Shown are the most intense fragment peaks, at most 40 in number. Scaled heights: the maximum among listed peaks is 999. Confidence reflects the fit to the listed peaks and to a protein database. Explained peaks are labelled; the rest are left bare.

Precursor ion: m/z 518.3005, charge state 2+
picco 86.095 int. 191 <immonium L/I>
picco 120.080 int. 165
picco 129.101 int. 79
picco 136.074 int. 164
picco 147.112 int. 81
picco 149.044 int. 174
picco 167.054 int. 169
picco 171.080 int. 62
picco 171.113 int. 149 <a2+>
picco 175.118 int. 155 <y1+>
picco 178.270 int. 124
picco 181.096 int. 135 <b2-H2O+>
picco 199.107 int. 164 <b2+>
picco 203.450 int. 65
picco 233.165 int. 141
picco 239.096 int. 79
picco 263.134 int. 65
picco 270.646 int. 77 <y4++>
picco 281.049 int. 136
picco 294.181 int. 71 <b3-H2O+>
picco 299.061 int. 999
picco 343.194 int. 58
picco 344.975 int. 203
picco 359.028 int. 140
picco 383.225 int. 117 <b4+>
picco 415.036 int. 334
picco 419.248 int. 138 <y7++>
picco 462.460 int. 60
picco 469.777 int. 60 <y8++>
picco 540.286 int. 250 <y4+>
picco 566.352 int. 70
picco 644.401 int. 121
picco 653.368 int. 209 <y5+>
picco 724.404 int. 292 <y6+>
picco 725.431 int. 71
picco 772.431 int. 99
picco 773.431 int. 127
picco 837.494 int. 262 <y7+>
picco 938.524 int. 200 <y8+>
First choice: PTLAIHLDR
Confidence: firm
Mods: none | Molecular formula: C46H78N14O13 | Intensity explained: 40% | Backbone bonds with an ion: 6 of 8 | Measured neutral mass: 1034.586 Da | Cleavage: one end was not made by the enzyme | Residues the ladder does not order: H6-D8

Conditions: Conditions of this sample: organism: Saccharomyces cerevisiae. The peptides come from proteins digested with trypsin. The fragments were produced by HCD.